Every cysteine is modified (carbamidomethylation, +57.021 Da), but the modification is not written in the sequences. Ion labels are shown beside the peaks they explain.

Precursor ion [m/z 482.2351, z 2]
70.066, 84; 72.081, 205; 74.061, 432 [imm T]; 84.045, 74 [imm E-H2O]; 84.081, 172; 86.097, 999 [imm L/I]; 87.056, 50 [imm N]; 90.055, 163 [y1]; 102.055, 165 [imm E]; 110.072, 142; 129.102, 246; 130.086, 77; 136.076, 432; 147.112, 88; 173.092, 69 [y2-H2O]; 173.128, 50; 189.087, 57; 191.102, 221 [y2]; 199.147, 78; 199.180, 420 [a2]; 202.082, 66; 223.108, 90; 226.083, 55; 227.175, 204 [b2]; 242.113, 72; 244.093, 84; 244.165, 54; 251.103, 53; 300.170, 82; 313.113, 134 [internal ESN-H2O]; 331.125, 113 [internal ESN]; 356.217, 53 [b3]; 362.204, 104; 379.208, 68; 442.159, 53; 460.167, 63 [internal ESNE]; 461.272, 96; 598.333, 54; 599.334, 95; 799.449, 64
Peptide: ILESNESTA, 0.95
Mods: none | Chemical formula: C39H66N10O18 | Cleavages seen: 4 of 8 | Precursor neutral mass: 962.456 Da | Order not shown by the fragments: S4-S7

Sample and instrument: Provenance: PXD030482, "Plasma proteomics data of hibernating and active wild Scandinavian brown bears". Sample origin: Ursus arctos arctos. Recorded for this sample: material: blood plasma (EDTA); extract: 50K MWCO filter permeate. Proteins were cut into peptides with trypsin. Mass spectrometer Q Exactive HF, fragmentation HCD.